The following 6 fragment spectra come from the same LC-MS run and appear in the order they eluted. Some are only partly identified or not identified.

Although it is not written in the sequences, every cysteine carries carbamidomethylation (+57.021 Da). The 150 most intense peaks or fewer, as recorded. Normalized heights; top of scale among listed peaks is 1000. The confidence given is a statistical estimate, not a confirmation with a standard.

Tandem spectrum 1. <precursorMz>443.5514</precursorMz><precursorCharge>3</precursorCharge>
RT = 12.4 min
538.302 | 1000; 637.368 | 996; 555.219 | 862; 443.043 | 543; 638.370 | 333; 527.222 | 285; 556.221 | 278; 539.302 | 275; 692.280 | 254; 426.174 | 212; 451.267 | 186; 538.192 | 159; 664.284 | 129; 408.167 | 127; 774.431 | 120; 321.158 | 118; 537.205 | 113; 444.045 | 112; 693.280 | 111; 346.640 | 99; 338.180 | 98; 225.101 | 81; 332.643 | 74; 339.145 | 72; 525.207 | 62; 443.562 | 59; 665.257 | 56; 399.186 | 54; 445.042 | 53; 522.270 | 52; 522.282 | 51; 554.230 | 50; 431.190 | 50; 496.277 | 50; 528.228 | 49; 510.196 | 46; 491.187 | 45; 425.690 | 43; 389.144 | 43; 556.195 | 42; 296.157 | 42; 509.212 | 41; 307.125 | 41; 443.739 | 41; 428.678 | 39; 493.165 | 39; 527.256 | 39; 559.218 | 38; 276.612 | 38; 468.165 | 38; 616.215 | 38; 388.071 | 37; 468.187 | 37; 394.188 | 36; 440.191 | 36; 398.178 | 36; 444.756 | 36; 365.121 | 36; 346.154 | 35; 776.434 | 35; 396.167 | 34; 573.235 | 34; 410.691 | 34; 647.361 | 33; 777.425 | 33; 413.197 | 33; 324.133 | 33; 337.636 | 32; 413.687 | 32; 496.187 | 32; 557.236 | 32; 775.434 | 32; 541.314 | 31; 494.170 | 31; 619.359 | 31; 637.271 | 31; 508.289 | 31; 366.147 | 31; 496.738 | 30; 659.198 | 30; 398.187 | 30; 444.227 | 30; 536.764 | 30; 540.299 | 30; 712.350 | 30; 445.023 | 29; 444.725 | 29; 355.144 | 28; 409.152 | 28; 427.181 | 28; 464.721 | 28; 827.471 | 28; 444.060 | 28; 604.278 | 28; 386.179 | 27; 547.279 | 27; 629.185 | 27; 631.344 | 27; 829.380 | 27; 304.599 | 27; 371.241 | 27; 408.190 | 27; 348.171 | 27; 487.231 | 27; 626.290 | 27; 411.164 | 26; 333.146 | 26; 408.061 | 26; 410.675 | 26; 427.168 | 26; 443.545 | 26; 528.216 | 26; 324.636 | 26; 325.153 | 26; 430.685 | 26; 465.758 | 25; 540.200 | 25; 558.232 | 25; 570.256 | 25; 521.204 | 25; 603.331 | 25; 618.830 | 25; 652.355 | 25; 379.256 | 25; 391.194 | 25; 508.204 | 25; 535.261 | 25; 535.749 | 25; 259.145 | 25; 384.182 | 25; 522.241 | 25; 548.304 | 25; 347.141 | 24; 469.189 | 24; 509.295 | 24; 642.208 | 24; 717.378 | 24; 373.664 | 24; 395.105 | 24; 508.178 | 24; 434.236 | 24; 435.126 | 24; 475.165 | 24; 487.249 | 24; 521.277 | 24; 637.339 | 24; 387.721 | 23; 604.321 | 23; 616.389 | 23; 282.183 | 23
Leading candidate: QNNS[Dehydrated]EHVSLYR (0.70); else QNNSE[Dehydrated]HVSLYR (0.15); else anything else (0.15)
Positional isomers that this scan does not fully resolve.
Peak assignments under the best match:
338.180 y(2)+ +YR
451.267 y(3)+ +L
538.302 y(4)+ +S
637.368 y(5)+ +V
774.431 y(6)+ +H
387.721 y(6)++
426.174 b(4)+
555.219 b(5)+ +E
692.280 b(6)+ +H
346.640 b(6)++
396.167 b(7)++ +V
321.158 y(2)-NH3+
434.236 y(3)-NH3+
521.277 y(4)-NH3+
619.359 y(5)-H2O+
535.261 y(9)-NH3++
225.101 b(2)-H2O+
339.145 b(3)-H2O+
408.167 b(4)-H2O+
409.152 b(4)-NH3+
537.205 b(5)-H2O+
538.192 b(5)-NH3+
337.636 b(6)-H2O++
430.685 b(8)-H2O++
487.231 b(9)-H2O++
398.178 a(4)+
527.222 a(5)+
664.284 a(6)+
347.141 b(6)++ isotope
427.181 b(4)+ isotope
528.228 a(5)+ isotope
539.302 y(4)+ isotope
556.221 b(5)+ isotope
638.370 y(5)+ isotope
693.280 b(6)+ isotope
775.434 y(6)+ isotope

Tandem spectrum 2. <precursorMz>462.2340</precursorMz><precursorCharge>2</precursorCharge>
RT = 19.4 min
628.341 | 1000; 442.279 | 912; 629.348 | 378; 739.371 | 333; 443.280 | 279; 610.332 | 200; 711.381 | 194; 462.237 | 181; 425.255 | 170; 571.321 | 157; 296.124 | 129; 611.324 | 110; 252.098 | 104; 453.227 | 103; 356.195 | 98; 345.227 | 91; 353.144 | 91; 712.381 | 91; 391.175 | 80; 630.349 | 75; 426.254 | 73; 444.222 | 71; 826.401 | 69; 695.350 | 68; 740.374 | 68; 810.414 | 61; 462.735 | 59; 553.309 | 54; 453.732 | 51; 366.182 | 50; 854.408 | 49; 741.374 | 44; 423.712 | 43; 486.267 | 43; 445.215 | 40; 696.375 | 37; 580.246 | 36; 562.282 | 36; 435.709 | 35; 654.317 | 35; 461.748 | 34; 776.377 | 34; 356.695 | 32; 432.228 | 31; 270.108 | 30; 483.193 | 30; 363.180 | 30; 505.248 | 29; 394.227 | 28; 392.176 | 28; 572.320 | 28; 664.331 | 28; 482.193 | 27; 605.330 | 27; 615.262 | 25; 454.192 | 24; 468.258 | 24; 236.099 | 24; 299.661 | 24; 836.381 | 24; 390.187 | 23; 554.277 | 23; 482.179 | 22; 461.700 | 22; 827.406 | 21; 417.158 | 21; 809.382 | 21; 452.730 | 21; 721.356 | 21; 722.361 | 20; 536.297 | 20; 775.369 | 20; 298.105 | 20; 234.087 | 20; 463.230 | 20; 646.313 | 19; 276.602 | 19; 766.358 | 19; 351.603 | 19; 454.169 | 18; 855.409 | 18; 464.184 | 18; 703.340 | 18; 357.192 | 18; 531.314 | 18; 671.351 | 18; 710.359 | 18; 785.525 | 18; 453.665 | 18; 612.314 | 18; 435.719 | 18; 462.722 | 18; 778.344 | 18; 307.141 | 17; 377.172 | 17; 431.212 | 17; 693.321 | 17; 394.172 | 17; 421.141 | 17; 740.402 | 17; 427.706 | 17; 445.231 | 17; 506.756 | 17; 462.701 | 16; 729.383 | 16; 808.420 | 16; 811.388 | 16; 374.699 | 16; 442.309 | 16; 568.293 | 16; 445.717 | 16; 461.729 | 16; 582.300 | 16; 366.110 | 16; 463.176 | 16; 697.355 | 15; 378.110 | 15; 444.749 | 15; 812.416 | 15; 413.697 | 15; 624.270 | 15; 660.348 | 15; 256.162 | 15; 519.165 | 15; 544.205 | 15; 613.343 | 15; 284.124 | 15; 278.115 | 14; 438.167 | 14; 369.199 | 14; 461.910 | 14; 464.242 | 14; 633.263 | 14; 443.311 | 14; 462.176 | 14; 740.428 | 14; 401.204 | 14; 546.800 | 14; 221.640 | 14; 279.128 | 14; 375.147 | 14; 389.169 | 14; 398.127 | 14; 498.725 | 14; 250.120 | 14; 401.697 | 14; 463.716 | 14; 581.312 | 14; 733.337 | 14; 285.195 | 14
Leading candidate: DPT[Dehydrated]GEPLGR (0.85); else anything else (0.15)
Peak assignments:
345.227 y(3)+ +LGR
442.279 y(4)+ +P
221.640 y(4)++
571.321 y(5)+ +E
628.341 y(6)+ +G
711.381 y(7)+ +T[Dehydrated]
356.195 y(7)++
808.420 y(8)+ +P
296.124 b(3)+ +DPT[Dehydrated]
353.144 b(4)+ +G
482.193 b(5)+ +E
425.255 y(4)-NH3+
553.309 y(5)-H2O+
610.332 y(6)-H2O+
611.324 y(6)-NH3+
278.115 b(3)-H2O+
464.184 b(5)-H2O+
454.192 a(5)+
453.227 precursor-H2O++
462.237 precursor++
252.098 T[Dehydrated]GE-H2O internal
270.108 T[Dehydrated]GE internal
284.124 GEP internal
356.695 y(7)++ isotope
426.254 y(4)-NH3+ isotope
443.280 y(4)+ isotope
453.732 precursor-H2O++ isotope
462.735 precursor++ isotope
572.320 y(5)+ isotope
629.348 y(6)+ isotope
630.349 y(6)+ 2nd isotope
712.381 y(7)+ isotope

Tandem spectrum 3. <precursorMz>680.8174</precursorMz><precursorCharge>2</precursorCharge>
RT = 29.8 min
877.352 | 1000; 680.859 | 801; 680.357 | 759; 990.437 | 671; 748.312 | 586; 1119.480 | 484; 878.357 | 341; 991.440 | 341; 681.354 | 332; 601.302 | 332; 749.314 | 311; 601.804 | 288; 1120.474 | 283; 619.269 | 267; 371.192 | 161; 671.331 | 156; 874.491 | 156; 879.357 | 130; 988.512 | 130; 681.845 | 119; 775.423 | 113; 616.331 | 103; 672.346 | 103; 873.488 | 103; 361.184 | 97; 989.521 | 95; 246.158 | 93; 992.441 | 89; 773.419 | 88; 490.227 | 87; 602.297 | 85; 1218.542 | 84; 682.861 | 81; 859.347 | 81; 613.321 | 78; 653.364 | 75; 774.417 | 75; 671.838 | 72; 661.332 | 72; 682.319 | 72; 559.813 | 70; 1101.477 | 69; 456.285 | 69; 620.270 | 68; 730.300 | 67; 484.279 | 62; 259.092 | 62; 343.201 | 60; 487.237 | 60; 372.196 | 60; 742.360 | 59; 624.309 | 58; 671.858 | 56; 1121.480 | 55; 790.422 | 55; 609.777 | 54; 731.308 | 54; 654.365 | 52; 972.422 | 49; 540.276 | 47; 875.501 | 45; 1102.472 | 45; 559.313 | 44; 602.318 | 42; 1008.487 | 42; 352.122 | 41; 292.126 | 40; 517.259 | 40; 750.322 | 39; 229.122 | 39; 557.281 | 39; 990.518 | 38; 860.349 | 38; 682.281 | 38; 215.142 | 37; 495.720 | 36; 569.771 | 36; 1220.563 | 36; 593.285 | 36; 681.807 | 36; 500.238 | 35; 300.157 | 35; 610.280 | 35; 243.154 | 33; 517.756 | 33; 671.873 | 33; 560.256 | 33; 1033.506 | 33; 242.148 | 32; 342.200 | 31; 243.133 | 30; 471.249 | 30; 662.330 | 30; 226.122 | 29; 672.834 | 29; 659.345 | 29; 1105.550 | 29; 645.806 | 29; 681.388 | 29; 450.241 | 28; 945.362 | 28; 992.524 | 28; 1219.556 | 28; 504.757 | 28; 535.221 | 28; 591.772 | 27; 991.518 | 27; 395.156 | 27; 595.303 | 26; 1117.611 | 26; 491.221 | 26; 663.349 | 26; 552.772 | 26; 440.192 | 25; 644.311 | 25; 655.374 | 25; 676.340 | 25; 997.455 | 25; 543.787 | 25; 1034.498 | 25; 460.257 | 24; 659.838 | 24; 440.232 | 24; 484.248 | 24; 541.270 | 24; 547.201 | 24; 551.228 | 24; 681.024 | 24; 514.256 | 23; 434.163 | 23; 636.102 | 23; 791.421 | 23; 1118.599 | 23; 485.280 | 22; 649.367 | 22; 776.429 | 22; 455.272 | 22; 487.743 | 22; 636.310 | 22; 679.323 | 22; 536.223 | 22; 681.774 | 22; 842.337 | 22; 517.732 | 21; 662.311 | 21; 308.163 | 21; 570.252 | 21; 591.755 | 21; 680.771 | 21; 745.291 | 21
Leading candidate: no reliable match

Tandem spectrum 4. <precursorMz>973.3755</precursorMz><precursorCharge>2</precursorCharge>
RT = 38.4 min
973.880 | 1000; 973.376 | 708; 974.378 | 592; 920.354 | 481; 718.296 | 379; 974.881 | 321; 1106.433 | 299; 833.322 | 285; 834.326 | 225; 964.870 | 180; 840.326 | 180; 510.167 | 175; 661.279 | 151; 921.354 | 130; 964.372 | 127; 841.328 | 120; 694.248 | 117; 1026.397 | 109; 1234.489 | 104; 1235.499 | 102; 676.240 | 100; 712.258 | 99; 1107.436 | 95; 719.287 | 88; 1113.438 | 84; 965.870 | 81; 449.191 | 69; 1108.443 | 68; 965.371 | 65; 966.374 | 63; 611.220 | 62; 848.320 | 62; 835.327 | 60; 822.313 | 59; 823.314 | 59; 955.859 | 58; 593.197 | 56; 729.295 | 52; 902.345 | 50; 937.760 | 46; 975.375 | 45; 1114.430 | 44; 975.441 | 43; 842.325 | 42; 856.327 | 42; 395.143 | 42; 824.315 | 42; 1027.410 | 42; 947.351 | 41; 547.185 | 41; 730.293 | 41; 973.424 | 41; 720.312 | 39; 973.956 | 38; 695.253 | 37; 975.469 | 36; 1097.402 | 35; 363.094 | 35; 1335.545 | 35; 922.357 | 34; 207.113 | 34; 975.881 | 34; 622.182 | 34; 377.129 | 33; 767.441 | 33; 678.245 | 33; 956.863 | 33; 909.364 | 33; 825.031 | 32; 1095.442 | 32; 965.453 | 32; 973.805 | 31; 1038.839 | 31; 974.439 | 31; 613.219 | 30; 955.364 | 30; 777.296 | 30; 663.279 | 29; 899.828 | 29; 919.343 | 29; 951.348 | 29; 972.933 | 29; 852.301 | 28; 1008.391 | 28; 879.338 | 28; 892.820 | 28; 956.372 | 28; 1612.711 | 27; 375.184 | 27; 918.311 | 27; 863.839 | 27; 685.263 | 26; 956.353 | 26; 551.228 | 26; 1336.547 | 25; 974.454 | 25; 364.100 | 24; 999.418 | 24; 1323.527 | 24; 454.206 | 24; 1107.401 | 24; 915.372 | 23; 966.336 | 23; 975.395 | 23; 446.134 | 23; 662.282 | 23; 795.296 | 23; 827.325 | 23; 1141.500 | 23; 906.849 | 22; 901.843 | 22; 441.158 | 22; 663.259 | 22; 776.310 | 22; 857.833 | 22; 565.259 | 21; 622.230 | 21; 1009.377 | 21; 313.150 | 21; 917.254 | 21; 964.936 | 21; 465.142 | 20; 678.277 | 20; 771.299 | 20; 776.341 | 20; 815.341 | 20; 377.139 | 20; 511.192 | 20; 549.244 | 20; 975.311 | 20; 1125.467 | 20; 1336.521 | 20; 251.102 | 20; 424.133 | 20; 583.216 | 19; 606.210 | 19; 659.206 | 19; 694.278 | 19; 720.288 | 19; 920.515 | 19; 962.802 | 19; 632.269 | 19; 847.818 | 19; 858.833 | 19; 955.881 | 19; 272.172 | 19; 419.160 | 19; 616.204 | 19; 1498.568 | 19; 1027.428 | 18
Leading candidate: no peptide assigned

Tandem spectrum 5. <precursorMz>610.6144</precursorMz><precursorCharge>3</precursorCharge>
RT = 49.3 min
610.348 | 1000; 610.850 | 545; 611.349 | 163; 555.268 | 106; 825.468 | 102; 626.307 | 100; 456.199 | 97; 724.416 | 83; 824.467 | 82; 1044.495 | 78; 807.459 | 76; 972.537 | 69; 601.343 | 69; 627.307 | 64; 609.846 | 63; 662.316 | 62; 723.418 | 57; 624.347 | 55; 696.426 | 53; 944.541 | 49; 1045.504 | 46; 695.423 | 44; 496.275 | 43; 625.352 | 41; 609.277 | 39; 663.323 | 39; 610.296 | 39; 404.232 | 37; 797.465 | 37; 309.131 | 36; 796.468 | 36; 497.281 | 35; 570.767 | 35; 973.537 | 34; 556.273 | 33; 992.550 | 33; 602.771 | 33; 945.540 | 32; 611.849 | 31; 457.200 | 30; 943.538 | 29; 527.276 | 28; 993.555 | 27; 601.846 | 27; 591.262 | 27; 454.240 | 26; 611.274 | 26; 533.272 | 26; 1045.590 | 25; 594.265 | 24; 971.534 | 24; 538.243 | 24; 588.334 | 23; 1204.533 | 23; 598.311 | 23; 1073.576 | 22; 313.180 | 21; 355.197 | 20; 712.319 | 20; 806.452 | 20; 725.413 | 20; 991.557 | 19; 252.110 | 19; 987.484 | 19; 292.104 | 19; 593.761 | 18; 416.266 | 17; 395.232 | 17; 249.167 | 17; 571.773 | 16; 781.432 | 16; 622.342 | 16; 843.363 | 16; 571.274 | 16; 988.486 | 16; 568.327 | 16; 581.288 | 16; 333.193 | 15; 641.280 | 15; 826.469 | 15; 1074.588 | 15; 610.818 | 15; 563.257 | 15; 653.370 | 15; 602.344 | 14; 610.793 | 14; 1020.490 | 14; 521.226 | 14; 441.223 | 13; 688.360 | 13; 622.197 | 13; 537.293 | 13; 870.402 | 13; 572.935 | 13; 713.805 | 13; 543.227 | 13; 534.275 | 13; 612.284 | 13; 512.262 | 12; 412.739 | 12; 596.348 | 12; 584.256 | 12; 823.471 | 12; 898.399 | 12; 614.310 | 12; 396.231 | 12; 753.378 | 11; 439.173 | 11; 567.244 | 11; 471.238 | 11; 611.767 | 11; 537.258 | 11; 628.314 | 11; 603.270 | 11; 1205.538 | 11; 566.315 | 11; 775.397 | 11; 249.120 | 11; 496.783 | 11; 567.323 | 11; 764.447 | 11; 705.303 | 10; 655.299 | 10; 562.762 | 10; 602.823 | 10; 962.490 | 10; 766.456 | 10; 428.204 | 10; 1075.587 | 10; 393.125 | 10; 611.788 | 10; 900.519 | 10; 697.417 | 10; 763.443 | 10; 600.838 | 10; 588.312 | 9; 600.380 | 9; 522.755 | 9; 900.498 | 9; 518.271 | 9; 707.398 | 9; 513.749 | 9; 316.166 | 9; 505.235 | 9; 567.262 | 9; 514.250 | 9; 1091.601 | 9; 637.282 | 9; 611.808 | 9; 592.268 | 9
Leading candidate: NHGFVACGET[Dehydrated]IEEAWK (0.60); else NHGFVACGE[Dehydrated]TIEEAWK (0.30)
Positional isomers that this scan does not fully resolve.
Peak assignments under the best match:
333.193 y(2)+ +WK
404.232 y(3)+ +A
533.272 y(4)+ +E
662.316 y(5)+ +E
775.397 y(6)+ +I
987.484 y(8)+ +ET[Dehydrated]
1044.495 y(9)+ +G
522.755 y(9)++
1204.533 y(10)+ +C
602.771 y(10)++
252.110 b(2)+ +NH
309.131 b(3)+ +G
456.199 b(4)+ +F
555.268 b(5)+ +V
626.307 b(6)+ +A
843.363 b(8)+ +CG
713.805 b(13)++
316.166 y(2)-NH3+
513.749 y(9)-H2O++
593.761 y(10)-H2O++
292.104 b(3)-NH3+
439.173 b(4)-NH3+
537.258 b(5)-H2O+
538.243 b(5)-NH3+
428.204 a(4)+
527.276 a(5)+
598.311 a(6)+
441.223 HGFV internal
457.200 b(4)+ isotope
514.250 y(9)-H2O++ isotope
534.275 y(4)+ isotope
556.273 b(5)+ isotope
594.265 y(10)-H2O++ isotope
603.270 y(10)++ isotope
627.307 b(6)+ isotope
628.314 b(6)+ 2nd isotope
663.323 y(5)+ isotope
988.486 y(8)+ isotope
1045.504 y(9)+ isotope
1205.538 y(10)+ isotope

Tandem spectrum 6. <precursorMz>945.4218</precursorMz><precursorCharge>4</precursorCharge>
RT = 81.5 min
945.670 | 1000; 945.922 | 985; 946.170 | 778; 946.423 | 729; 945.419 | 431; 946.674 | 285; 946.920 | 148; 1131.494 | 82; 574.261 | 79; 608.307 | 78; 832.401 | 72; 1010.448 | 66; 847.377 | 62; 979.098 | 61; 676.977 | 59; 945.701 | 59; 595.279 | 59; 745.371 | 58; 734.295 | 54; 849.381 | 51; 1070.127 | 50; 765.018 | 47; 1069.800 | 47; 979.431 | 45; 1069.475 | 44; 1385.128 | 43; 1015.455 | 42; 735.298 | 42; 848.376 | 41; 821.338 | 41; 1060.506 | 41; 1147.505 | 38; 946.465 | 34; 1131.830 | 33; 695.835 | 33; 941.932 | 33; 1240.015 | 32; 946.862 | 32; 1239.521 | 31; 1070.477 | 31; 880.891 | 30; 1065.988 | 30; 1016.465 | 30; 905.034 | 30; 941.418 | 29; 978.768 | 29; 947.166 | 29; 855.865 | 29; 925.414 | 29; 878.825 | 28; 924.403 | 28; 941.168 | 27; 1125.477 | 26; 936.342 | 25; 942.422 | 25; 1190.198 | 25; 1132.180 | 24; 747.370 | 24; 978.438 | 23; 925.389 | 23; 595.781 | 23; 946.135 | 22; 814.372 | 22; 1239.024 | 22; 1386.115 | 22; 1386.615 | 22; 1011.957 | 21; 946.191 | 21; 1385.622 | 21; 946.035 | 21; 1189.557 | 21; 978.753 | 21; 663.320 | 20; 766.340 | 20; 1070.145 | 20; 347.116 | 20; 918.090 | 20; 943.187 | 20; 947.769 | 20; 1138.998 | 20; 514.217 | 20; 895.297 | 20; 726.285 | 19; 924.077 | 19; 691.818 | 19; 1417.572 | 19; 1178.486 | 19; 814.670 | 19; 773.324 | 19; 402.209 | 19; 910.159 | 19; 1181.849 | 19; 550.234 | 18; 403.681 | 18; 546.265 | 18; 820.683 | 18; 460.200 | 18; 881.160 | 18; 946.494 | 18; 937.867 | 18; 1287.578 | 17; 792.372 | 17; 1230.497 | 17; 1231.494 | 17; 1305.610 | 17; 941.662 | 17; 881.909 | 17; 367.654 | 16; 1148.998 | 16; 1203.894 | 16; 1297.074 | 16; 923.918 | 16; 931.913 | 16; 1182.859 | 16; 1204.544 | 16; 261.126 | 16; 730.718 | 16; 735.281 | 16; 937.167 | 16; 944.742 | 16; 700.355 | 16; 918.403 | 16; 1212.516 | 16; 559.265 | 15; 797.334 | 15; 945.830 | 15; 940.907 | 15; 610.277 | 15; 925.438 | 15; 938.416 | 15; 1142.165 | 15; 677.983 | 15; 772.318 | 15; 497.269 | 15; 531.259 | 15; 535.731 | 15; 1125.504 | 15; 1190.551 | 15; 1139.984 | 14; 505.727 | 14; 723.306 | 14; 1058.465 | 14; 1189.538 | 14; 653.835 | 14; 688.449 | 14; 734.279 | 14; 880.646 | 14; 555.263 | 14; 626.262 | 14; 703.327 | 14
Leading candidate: SGDKWCIYPTYDYTHCLNDSIEN[Deamidated]ISHSLCTK (0.95)
Peak assignments:
608.307 y(5)+
745.371 y(6)+ +H
832.401 y(7)+ +S
1060.506 y(9)+ +N[Deamidated]I
1189.557 y(10)+ +E
595.279 y(10)++
676.977 y(17)+++
765.018 y(19)+++ +YT
1204.544 y(20)++ +D
1385.128 y(23)++ +PTY
880.646 y(28)++++
574.261 b(5)+
734.295 b(6)+ +C
367.654 b(6)++
847.377 b(7)+ +I
1010.448 b(8)+ +Y
505.727 b(8)++
797.334 b(19)+++
1239.024 b(20)++ +S
1417.572 b(23)++ +IEN[Deamidated]
814.372 y(7)-H2O+
1230.497 b(20)-NH3++
546.265 a(5)+
940.907 precursor-H2O++++
941.168 precursor-NH3++++
945.419 precursor++++
460.200 WCI internal
595.781 y(10)++ isotope
735.298 b(6)+ isotope
848.376 b(7)+ isotope
880.891 y(28)++++ isotope
941.418 precursor-NH3++++ isotope
941.662 precursor-NH3++++ 2nd isotope
945.670 precursor++++ isotope
945.922 precursor++++ 2nd isotope
946.170 precursor++++ 3rd isotope
1190.551 y(10)+ isotope
1239.521 b(20)++ isotope
1240.015 b(20)++ 2nd isotope
1385.622 y(23)++ isotope
1386.115 y(23)++ 2nd isotope
1386.615 y(23)++ 3rd isotope

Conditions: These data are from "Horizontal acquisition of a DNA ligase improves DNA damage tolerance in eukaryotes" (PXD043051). The sample is from Adineta vaga. Proteolysis: trypsin. The instrument used was timsTOF Pro.